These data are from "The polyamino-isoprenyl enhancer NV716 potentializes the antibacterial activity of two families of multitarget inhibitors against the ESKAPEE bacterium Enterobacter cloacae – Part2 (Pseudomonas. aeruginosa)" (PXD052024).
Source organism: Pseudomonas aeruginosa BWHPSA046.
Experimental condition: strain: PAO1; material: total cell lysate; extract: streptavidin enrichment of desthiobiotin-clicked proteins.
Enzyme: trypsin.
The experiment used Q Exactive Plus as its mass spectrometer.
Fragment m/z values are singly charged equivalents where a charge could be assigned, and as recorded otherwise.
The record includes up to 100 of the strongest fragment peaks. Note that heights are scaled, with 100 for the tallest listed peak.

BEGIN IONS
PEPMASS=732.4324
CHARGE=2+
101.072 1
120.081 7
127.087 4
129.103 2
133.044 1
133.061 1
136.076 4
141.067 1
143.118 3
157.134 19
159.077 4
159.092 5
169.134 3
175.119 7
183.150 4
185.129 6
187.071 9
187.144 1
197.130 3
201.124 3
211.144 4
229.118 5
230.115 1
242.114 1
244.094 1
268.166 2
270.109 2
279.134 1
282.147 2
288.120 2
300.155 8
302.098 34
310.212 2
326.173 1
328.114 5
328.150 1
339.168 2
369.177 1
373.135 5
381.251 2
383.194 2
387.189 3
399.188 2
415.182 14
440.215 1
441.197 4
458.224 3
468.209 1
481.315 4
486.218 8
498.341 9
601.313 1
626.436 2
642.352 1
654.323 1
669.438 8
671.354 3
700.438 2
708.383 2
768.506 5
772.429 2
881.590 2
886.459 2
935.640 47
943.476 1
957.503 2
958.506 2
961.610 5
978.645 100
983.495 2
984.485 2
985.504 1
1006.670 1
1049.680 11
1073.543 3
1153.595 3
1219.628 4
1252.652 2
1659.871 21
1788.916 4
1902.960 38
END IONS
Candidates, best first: {"DADLAPLVK(+43.01)PLLR": "90%"}
Theoretical neutral mass: 1462.8508 Da | Mass error: -0.4 ppm | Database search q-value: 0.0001 | Protein's organism: Pseudomonas aeruginosa
Explained peaks:
m/z 157.134: LA-28 internal
m/z 159.077: a2
m/z 175.119: y1
m/z 183.150: PL-28 internal
m/z 185.129: LA internal
m/z 187.071: b2
m/z 201.124: DL-28 internal
m/z 211.144: PL internal
m/z 229.118: DL internal
m/z 300.155: ADL internal
m/z 302.098: b3
m/z 310.212: PLV internal
m/z 381.251: APLV internal
m/z 387.189: a4
m/z 415.182: b4
m/z 458.224: a5
m/z 468.209: b5-18
m/z 481.315: y4-17
m/z 486.218: b5
m/z 498.341: y4
m/z 669.438: y5
m/z 768.506: y6
m/z 881.590: y7
m/z 961.610: y8-17
m/z 978.645: y8
m/z 1049.680: y9